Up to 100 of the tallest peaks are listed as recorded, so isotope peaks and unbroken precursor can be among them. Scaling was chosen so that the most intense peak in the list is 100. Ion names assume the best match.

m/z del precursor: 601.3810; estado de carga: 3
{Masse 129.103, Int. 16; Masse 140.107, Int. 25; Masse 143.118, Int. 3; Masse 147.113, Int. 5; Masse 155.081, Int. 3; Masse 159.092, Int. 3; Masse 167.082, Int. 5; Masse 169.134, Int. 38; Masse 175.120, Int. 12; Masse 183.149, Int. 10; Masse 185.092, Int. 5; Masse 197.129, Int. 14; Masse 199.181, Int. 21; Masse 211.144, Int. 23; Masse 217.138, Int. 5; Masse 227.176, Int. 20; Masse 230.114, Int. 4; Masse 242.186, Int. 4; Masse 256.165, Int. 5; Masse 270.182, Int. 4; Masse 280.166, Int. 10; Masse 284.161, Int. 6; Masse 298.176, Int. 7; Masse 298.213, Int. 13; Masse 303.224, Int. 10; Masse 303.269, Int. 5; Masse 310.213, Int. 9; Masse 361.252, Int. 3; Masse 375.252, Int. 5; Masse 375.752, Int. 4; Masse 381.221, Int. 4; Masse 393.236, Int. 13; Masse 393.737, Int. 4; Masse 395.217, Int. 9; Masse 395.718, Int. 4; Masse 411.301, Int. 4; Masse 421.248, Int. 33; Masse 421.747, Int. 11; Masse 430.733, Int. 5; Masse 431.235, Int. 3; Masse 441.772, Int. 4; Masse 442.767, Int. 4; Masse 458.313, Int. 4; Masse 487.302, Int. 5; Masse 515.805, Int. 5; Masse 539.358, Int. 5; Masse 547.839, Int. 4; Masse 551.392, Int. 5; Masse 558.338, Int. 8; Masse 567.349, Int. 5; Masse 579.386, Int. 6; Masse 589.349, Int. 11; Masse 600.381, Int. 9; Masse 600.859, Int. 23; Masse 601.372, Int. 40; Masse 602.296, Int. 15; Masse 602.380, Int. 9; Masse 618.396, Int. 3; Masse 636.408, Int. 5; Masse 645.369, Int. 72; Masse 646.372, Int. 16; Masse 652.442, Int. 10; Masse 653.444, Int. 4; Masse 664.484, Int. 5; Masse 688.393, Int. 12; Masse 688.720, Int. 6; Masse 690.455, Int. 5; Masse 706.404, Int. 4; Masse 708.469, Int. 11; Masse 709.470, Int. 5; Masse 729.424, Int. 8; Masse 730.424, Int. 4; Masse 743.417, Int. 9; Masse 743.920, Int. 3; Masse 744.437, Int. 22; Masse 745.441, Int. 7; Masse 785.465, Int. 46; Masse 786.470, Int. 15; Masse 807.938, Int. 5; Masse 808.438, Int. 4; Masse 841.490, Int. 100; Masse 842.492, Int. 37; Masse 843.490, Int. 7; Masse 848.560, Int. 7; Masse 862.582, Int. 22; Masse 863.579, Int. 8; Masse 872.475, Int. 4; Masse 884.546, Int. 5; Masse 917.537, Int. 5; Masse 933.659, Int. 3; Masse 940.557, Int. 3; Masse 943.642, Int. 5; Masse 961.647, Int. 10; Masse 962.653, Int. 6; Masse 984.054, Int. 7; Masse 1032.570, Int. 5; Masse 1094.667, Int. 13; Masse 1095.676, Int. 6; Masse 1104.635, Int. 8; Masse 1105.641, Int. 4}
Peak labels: y1 at 175.120, y3 at 487.302, y4 at 558.338, y5 at 645.369, y6 at 744.437, y7 at 841.490, y7++ at 421.248, y8 at 940.557, b2 at 242.186, b5 at 539.358, b5++ at 270.182, b6 at 652.442, b7++ at 375.252, b8 at 862.582, b9 at 961.647, b11++ at 579.386, b3-H2O++ at 169.134, b9-H2O at 943.642, internal PS-H2O at 167.082, internal LP-CO at 183.149, internal PS at 185.092, internal VP at 197.129, internal LP at 211.144, internal LPS-H2O at 280.166, internal PVS at 284.161, internal LPS at 298.176, internal PLV at 310.213, b7++ isotope at 375.752, y7++ isotope at 421.747, y5 isotope at 646.372, b6 isotope at 653.444, y6 isotope at 745.441, y7 isotope at 842.492, y7 2nd isotope at 843.490, b8 isotope at 863.579, b9 isotope at 962.653
Candidate peptides:
1) LKLPSIPLVPVSAQK[Propionyl]R (prob. 90%)
PTMs: propionylation on K15
Monoisotopic mass: 1801.1189 Da
Precursor mass error: +1.2 ppm
Explained intensity: 50%
From protein: Mitochondrial import receptor subunit TOM34 (TOMM34, Q15785)
Organism: Homo sapiens
Neutral mass: 1801.121 Da
Stretches of unproven order: L1-K2, L3-S5, Q14-K15

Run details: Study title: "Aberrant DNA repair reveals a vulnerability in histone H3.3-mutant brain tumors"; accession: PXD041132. This sample is of Homo sapiens origin. Experimental condition: strain: U2OS; material: cells (histone gel bands from total extract). The sample was digested using trypsin. Precursors were fragmented using HCD; instrument: Q Exactive HF.